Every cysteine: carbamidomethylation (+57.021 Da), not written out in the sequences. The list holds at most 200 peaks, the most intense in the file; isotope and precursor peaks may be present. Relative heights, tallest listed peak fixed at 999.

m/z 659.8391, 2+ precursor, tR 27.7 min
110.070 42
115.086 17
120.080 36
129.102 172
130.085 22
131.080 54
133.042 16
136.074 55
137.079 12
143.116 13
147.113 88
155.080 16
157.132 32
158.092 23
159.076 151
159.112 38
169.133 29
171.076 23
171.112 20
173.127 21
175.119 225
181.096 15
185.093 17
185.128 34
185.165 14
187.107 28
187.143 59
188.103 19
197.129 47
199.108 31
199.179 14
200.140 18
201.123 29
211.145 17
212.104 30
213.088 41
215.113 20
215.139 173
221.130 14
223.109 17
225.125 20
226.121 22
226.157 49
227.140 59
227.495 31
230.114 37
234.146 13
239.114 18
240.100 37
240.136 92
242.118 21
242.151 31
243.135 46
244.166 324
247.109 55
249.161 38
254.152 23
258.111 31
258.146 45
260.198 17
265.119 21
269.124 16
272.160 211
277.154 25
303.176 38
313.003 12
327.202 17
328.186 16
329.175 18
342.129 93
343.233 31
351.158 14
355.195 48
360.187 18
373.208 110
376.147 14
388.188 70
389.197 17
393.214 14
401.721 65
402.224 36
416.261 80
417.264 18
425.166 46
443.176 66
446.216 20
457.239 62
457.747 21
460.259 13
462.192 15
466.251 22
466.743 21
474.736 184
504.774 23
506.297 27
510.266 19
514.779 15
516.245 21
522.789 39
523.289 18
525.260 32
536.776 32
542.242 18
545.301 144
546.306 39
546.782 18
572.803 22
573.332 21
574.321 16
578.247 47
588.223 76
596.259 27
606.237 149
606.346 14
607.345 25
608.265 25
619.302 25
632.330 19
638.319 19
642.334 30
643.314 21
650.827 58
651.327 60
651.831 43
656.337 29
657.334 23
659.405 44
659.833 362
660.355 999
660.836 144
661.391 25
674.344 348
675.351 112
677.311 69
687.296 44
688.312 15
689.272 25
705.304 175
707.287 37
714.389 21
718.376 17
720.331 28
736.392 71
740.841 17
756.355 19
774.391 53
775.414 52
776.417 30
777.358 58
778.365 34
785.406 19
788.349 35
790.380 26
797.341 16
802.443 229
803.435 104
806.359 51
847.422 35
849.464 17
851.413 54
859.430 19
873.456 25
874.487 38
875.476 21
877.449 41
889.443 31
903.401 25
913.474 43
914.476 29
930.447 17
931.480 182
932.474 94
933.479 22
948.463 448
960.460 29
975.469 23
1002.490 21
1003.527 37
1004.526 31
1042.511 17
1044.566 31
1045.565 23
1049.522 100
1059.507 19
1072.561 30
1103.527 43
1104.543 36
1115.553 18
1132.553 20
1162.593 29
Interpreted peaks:
| m/z | ion |
|---|---|
| 136.074 | imm Y |
| 137.079 | imm Y iso1 |
| 158.092 | y1-NH3 |
| 175.119 | y1 |
| 247.109 | a2 |
| 303.176 | y2 |
| 360.187 | a3 |
| 388.188 | b3 |
| 393.214 | y6-NH3^2 |
| 401.721 | y6^2 |
| 402.224 | y6^2 iso1 |
| 416.261 | y3 |
| 417.264 | y3 iso1 |
| 457.239 | y7-H2O^2 |
| 466.251 | y7^2 |
| 522.789 | y8^2 |
| 523.289 | y8^2 iso1 |
| 545.301 | y4 |
| 546.306 | y4 iso1 |
| 650.827 | p-H2O^2 |
| 651.327 | p-NH3^2 |
| 651.831 | p-NH3^2 iso1 |
| 656.337 | y5-H2O |
| 659.833 | p^2 |
| 674.344 | y5 |
| 675.351 | y5 iso1 |
| 756.355 | b6-H2O |
| 785.406 | y6-NH3 |
| 802.443 | y6 |
| 903.401 | b7 |
| 913.474 | y7-H2O |
| 914.476 | y7-H2O iso1 |
| 931.480 | y7 |
| 1044.566 | y8 |
| 1045.565 | y8 iso1 |
First choice: [-17.0265]-QYLEKEELQR, 0.99
Elemental formula: C58H91N15O20
Precursor error: +5.4 ppm
From protein: Trichohyalin (TCHH, A0A3Q1LZM5)
Species: Bos taurus
Neutral mass: 1317.664 Da
Residues whose order the peaks leave open: Q1-Y2

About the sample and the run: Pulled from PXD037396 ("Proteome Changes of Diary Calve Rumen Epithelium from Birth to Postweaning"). The sample under study is from Bos taurus. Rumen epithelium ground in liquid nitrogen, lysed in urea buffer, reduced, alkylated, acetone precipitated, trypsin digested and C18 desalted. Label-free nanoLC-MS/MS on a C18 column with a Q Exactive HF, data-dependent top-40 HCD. The sample: strain: Holstein; material: rumen epithelium. The peptides result from digestion with trypsin. For these measurements the instrument was Q Exactive HF and fragmentation was done by HCD.